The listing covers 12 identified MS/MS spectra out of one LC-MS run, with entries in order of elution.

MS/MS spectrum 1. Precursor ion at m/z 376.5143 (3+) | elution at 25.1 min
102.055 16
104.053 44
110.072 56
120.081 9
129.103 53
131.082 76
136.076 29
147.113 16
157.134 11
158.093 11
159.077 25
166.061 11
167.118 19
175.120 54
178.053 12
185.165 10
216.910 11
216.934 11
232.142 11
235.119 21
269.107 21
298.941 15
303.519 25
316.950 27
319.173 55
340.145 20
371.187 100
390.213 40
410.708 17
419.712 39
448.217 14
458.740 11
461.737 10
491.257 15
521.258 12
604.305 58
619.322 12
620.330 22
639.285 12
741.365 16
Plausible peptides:
#1 SAMPHGVASDR [99%]
Modifications: none; Error: +1.9 ppm; Backbone bonds with an ion: 6 of 10
Fragment matches: 104.053 (imm. M), 110.072 (imm. H), 131.082 (a2), 158.093 (y1-NH3), 159.077 (b2), 175.120 (y1), 235.119 (internal PH), 371.187 (y7++), 410.708 (y8-H2O++), 419.712 (y8++), 448.217 (y4), 604.305 (y6), 741.365 (y7)

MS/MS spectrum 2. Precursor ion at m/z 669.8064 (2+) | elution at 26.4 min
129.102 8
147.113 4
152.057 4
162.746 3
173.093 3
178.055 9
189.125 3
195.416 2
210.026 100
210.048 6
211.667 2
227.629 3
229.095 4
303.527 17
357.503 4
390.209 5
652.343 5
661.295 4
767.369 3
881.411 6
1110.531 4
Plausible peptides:
#1 NNTQNDYVTNR [99%]
Modifications: none; Error: +1.7 ppm; Backbone bonds with an ion: 5 of 10
Fragment matches: 229.095 (b2), 390.209 (y3), 652.343 (y5), 661.295 (p-NH3++), 767.369 (y6), 881.411 (y7), 1110.531 (y9)

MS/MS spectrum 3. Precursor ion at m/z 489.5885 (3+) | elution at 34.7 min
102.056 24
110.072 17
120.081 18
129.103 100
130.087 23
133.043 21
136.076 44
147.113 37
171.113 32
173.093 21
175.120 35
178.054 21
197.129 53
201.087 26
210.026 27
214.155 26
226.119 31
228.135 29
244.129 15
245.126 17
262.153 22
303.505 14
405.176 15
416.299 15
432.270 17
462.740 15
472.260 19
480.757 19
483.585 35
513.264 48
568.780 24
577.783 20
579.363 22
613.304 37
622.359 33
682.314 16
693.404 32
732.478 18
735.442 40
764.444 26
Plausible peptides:
#1 QLAETC(cam)ANYLRK [99%]
Modifications: carbamidomethylation on C6; Error: +6.1 ppm; Backbone bonds with an ion: 9 of 11
Fragment matches: 102.056 (imm. E), 129.103 (y1-H2O), 130.087 (y1-NH3), 133.043 (imm. C(cam)), 136.076 (imm. Y), 147.113 (y1), 214.155 (a2), 416.299 (y3), 462.740 (y7++), 483.585 (p-H2O+++), 513.264 (y8++), 568.780 (y9-H2O++), 577.783 (y9++), 579.363 (y4), 613.304 (y10++), 693.404 (y5), 764.444 (y6)

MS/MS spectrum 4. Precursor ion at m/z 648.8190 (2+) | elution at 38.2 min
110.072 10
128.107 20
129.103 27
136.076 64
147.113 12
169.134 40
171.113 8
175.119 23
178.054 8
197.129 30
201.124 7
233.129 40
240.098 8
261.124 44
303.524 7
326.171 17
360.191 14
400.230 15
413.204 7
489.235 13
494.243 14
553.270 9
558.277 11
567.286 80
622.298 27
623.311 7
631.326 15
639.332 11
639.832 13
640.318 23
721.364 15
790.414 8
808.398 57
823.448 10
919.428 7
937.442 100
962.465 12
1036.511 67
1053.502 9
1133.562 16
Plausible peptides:
#1 YPVESVQTMSR [99%]
Modifications: none; Error: +4.2 ppm; Backbone bonds with an ion: 8 of 10
Fragment matches: 136.076 (imm. Y), 169.134 (internal PV-CO), 175.119 (y1), 197.129 (internal PV), 233.129 (a2), 261.124 (b2), 326.171 (internal PVE), 360.191 (b3), 413.204 (internal PVES), 489.235 (b4), 494.243 (y4), 558.277 (y10-H2O++), 567.286 (y10++), 622.298 (y5), 721.364 (y6), 808.398 (y7), 919.428 (y8-H2O), 937.442 (y8), 1036.511 (y9), 1133.562 (y10)

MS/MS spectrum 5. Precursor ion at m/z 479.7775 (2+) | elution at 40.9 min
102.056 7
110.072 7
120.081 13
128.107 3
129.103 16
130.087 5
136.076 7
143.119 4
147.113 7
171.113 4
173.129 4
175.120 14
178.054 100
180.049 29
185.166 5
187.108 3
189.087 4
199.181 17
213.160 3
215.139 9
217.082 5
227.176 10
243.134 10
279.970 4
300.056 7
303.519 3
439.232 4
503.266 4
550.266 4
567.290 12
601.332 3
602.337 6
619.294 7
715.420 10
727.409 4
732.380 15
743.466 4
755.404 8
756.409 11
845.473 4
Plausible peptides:
#1 ILIVEDEK [98%]
Modifications: none; Error: +2.3 ppm; Backbone bonds with an ion: 3 of 7
Fragment matches: 102.056 (imm. E), 129.103 (y1-H2O), 130.087 (y1-NH3), 147.113 (y1), 199.181 (a2), 227.176 (b2), 619.294 (y5), 732.380 (y6)

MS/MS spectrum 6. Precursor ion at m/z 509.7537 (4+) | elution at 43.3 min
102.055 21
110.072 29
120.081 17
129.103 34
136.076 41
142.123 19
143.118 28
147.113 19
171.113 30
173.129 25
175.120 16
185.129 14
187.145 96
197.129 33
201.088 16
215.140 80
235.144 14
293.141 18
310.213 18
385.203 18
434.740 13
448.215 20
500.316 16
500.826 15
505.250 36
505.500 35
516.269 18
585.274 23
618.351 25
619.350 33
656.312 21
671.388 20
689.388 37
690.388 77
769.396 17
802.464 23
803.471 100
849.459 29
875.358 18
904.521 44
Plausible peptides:
#1 QGYREEEIYVLAHGESR [99%]
Modifications: none; Error: +4.8 ppm; Backbone bonds with an ion: 8 of 16
Fragment matches: 102.055 (imm. E), 110.072 (imm. H), 136.076 (imm. Y), 175.120 (y1), 293.141 (y5++), 385.203 (y7++), 434.740 (y8++), 448.215 (y4), 505.250 (b4), 505.500 (p-NH3++++), 516.269 (y9++), 585.274 (y5), 656.312 (y6), 769.396 (y7), 875.358 (b7-NH3)

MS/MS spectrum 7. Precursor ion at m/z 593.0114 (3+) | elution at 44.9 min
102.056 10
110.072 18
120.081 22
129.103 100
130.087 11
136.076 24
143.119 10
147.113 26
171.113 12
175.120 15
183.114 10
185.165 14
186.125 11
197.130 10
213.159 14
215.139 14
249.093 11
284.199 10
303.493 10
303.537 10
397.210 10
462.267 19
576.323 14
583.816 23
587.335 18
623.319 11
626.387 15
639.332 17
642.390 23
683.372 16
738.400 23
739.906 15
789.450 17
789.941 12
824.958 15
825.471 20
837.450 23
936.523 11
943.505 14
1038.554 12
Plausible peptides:
#1 KAVLVDIDGKVIEYSK [99%]
Modifications: none; Error: +5.1 ppm; Backbone bonds with an ion: 11 of 15
Fragment matches: 102.056 (imm. E), 129.103 (y1-H2O), 130.087 (y1-NH3), 136.076 (imm. Y), 147.113 (y1), 183.114 (b2-NH3), 284.199 (internal AVL), 397.210 (y3), 462.267 (y8++), 576.323 (y10++), 587.335 (p-NH3+++), 626.387 (b6), 639.332 (y5), 683.372 (y12++), 738.400 (y6), 739.906 (y13++), 789.450 (y14++), 824.958 (y15++), 1038.554 (y9)

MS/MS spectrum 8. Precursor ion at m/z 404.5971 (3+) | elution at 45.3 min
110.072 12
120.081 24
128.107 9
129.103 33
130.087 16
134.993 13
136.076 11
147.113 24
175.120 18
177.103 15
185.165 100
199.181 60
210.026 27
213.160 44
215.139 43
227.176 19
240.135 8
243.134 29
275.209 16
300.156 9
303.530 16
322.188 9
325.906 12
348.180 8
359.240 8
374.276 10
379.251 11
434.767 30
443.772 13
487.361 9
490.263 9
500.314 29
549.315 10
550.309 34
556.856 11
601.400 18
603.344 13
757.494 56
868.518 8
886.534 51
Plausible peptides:
#1 VLIEGVNLVKK [99%]
Modifications: none; Error: +3.8 ppm; Backbone bonds with an ion: 9 of 10
Fragment matches: 129.103 (y1-H2O), 130.087 (y1-NH3), 147.113 (y1), 185.165 (a2), 199.181 (internal LI-CO), 213.160 (b2), 215.139 (internal IE-CO), 227.176 (internal LI), 243.134 (internal IE), 275.209 (y2), 300.156 (internal IEG), 374.276 (y3), 379.251 (y7++), 434.767 (y8-H2O++), 443.772 (y8++), 487.361 (y4), 500.314 (y9++), 556.856 (y10++), 601.400 (y5), 757.494 (y7), 868.518 (y8-H2O), 886.534 (y8)

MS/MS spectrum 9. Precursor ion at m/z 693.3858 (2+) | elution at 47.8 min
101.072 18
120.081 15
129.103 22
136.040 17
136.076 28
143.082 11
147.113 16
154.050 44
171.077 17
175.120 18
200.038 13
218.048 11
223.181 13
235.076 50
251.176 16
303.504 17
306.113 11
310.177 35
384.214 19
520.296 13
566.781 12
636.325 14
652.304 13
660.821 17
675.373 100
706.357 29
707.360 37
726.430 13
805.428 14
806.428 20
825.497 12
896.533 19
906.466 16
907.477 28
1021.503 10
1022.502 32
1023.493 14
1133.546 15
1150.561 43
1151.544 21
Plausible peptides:
#1 SM(ox)AALAVIVNPQR [90%]
Modifications: oxidation on M2; Error: +5.3 ppm; Backbone bonds with an ion: 6 of 12
Fragment matches: 101.072 (imm. Q), 171.077 (b2-CH4SO), 175.120 (y1), 235.076 (b2), 306.113 (b3), 726.430 (y6), 825.497 (y7), 896.533 (y8)

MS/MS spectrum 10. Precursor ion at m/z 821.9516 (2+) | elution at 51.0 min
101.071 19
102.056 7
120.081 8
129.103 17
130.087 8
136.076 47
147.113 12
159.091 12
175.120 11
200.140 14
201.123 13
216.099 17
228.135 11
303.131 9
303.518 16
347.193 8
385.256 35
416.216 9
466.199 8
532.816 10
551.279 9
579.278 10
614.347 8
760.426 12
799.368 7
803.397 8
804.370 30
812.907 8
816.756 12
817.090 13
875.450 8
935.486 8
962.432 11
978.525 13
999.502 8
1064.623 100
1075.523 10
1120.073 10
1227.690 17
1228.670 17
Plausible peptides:
#1 LSSQYPNLQNIPIR [90%]
Modifications: none; Error: +2.9 ppm; Backbone bonds with an ion: 5 of 13
Fragment matches: 101.071 (imm. Q), 136.076 (imm. Y), 175.120 (y1), 200.140 (internal NL-CO), 201.123 (b2), 216.099 (internal SQ), 228.135 (internal NL), 303.131 (internal SSQ), 385.256 (y3), 416.216 (b4), 532.816 (y9++), 551.279 (a5), 579.278 (b5), 614.347 (y10++), 1064.623 (y9), 1227.690 (y10)

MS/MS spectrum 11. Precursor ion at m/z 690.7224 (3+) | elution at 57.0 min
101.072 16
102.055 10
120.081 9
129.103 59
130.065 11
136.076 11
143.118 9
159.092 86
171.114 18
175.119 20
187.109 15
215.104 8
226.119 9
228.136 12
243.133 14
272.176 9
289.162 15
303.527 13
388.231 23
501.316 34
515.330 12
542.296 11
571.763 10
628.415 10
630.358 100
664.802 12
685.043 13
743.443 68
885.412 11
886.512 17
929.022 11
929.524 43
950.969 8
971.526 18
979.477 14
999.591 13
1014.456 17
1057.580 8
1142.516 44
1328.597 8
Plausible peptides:
#1 KSLEEVQEKLEELGLGLR [90%]
Modifications: none; Error: +4.1 ppm; Backbone bonds with an ion: 6 of 17
Fragment matches: 101.072 (imm. Q), 102.055 (imm. E), 175.119 (y1), 515.330 (y5), 628.415 (y6), 685.043 (p-NH3+++), 886.512 (y8), 971.526 (y17++), 999.591 (y9)

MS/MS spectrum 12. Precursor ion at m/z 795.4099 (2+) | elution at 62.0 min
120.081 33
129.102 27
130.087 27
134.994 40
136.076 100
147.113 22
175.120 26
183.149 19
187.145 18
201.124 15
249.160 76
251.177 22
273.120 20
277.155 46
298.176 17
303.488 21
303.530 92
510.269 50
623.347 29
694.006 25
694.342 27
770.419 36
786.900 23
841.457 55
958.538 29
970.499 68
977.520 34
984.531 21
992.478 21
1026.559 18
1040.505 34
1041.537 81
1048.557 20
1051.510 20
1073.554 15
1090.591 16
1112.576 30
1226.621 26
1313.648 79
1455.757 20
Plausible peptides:
#1 YLSNAAEAFISTFR [90%]
Modifications: none; Error: +10.5 ppm; Backbone bonds with an ion: 10 of 13
Fragment matches: 120.081 (imm. F), 136.076 (imm. Y), 175.120 (y1), 201.124 (internal LS), 249.160 (a2), 273.120 (internal SNA), 277.155 (b2), 510.269 (y4), 623.347 (y5), 770.419 (y6), 841.457 (y7), 970.499 (y8), 1041.537 (y9), 1112.576 (y10), 1226.621 (y11), 1313.648 (y12)

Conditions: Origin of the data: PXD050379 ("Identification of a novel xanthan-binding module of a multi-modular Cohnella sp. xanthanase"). Taxonomy: Cohnella sp. Recorded for this sample: strain: 56 VKM B-36720; genome: JAZDQE000000000; material: culture supernatant (secretome); extract: in-gel tryptic digest. The proteins underwent trypsin digestion. Acquisition details: instrument Q Exactive HF, fragmentation HCD.